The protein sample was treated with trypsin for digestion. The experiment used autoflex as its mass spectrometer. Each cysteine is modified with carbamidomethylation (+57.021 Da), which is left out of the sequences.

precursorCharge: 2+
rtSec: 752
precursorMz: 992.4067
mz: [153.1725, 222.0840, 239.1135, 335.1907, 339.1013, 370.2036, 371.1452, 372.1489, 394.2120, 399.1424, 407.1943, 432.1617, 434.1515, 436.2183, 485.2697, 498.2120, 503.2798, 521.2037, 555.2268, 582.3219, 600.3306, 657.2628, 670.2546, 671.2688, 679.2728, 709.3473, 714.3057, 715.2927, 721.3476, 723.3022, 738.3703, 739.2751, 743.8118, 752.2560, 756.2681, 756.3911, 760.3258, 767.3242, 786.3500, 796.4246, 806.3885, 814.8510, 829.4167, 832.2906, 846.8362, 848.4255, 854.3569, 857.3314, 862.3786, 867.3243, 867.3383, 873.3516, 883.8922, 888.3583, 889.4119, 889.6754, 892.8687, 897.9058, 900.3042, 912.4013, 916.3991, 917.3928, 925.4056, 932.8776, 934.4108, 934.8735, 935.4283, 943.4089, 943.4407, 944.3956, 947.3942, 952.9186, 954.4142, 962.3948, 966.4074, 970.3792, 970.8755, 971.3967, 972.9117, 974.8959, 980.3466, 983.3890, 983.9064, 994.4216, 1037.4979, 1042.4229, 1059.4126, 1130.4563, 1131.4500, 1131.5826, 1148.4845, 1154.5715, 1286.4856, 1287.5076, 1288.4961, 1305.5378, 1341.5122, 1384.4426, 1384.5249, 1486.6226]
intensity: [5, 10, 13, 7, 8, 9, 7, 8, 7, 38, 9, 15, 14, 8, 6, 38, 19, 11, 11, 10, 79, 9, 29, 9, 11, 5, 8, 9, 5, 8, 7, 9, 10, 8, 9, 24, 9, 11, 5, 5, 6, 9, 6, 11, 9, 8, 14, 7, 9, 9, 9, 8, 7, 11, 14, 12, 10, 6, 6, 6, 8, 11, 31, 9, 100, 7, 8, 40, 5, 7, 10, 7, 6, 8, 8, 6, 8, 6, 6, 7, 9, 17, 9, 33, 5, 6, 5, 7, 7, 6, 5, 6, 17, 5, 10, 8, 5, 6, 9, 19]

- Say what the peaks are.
  335.1907,y3 +TSK
503.2798,y5 +PA
600.3306,y6 +P
767.3242,y7 +S[Phospho]
854.3569,y8 +S
925.4056,y9 +A
715.2927,y14++
1486.6226,y15 +G
743.8118,y15++
873.3516,y17++ +CV
239.1135,b2 +TH
399.1424,b3 +C
498.2120,b4 +V
555.2268,b5 +G
670.2546,b6 +D
1059.4126,b10
1130.4563,b11 +A
485.2697,y5-H2O
582.3219,y6-H2O
756.3911,y8-H3PO4
994.4216,y10-H2O
932.8776,y18-H2O++
739.2751,b7-H2O
867.3383,b8-H2O
521.2037,b10-H2O++
1286.4856,b13-H3PO4
867.3243,b17-NH3++
371.1452,a3
943.4089,prec-H3PO4++
983.3890,prec-H2O++
983.9064,prec-NH3++
1131.4500,b11 13C

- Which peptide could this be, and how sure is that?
  THCVGDSQSSASS[Phospho]PPATSK
Confidence in the match: 95%